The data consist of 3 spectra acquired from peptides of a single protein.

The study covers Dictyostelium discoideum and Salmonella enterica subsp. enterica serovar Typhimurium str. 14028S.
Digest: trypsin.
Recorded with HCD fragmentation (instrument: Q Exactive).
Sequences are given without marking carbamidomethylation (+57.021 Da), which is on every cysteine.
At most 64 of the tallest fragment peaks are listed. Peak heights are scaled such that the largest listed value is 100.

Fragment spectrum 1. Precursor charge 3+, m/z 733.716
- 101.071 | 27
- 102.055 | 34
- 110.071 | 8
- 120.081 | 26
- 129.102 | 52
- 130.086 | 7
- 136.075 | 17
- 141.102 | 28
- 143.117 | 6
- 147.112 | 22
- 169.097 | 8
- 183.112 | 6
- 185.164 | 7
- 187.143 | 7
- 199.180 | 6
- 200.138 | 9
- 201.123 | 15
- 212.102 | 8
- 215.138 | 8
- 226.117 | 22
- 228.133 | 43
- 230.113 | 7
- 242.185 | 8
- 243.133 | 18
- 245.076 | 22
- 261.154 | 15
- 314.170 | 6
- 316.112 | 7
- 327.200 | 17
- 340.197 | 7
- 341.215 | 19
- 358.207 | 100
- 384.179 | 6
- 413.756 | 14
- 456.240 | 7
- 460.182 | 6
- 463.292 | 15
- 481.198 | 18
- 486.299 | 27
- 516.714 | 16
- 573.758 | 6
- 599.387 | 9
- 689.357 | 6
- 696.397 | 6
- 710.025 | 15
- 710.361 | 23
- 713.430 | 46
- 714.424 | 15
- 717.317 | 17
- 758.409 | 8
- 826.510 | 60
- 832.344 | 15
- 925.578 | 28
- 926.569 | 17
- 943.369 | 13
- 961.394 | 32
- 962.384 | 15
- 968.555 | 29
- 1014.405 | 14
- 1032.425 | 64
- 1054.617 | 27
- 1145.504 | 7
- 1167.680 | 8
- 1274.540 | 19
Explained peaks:
y1: 147.112
y2: 261.154
y3: 358.207
y4: 486.299
y5: 599.387
y6: 713.430
y7: 826.510
y7 2+: 413.756
y8: 925.578
y8 2+: 463.292
y9: 1054.617
b2: 169.097
b4: 384.179
b7: 717.317
b8: 832.344
b9: 961.394
b10: 1032.425
b11: 1145.504
b12: 1274.540
y1-H2O: 129.102
y1-NH3: 130.086
y3-H2O: 340.197
y6-NH3: 696.397
b9-H2O: 943.369
b10-H2O: 1014.405
a2: 141.102
int. LN-CO: 200.138
int. PN: 212.102
int. LE-CO: 215.138
int. PQ: 226.117
int. LN: 228.133
int. LK: 242.185
int. LE: 243.133
int. DE: 245.076
int. EAL: 314.170
int. DEA: 316.112
int. VLN: 327.200
int. LNL: 341.215
int. EVLN: 456.240
int. PQSM(ox): 460.182
imm. Q: 101.071
imm. E: 102.055
ID: APQSM(ox)SVDEALEVLNLKPNK - 0.98

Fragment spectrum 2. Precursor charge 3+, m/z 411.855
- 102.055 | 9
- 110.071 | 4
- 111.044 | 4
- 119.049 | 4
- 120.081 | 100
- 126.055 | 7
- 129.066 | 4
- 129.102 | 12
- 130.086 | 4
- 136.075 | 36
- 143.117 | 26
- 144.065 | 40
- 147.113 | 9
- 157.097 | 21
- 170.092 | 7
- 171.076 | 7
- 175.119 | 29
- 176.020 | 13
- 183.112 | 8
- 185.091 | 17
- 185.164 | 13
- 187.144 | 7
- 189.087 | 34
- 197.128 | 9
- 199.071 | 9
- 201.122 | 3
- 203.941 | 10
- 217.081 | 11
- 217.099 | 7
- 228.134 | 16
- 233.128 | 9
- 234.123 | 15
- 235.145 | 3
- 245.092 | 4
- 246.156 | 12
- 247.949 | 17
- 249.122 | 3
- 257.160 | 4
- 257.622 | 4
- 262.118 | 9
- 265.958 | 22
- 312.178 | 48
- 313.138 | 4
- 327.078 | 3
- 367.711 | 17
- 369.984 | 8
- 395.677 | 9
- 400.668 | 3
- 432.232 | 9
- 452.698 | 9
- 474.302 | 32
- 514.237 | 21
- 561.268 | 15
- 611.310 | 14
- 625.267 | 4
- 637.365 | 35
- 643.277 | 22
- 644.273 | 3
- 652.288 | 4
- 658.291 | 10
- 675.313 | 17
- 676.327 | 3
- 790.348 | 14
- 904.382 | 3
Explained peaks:
y1: 175.119
y2: 312.178
y4: 514.237
y4 2+: 257.622
y5: 643.277
y6: 790.348
y6 2+: 395.677
y7: 904.382
y7 2+: 452.698
b2: 217.081
y5-H2O: 625.267
y5-H2O 2+: 313.138
b2-H2O: 199.071
a2: 189.087
imm. E: 102.055
imm. H: 110.071
imm. F: 120.081
ID: DTLNFESDHR - 0.99

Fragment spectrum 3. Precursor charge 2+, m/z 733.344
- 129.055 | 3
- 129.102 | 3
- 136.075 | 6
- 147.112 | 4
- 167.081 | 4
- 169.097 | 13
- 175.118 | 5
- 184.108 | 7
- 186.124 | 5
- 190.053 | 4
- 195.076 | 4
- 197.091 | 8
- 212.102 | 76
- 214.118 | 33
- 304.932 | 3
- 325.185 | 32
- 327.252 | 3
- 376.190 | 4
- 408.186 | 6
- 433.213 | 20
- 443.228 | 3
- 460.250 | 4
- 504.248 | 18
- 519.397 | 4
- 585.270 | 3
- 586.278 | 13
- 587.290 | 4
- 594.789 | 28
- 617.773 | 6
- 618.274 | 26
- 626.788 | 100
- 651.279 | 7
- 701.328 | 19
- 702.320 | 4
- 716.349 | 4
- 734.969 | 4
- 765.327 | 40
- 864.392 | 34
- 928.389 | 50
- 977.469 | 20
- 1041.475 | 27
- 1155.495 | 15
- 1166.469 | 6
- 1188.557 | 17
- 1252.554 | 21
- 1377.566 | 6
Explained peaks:
y1: 175.118
y3: 376.190
y4: 433.213
y5: 504.248
y6: 651.279
y7: 765.327
y8: 928.389
y9: 1041.475
y11: 1252.554
y11 2+: 626.788
b2: 214.118
y6-CH4SO: 587.290
y7-CH4SO: 701.328
y8-CH4SO: 864.392
y9-CH4SO: 977.469
y11-CH4SO 2+: 594.789
y11-H2O 2+: 617.773
y11-NH3 2+: 618.274
b2-NH3: 197.091
b4-NH3: 408.186
a2: 186.124
int. NP-CO: 184.108
int. NP: 212.102
int. PNL: 325.185
imm. Y: 136.075
ID: VNPNLYNM(ox)AGSNR - 0.99

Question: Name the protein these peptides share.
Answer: J domain-containing protein (dnajc13, Q54LZ3, Dictyostelium discoideum).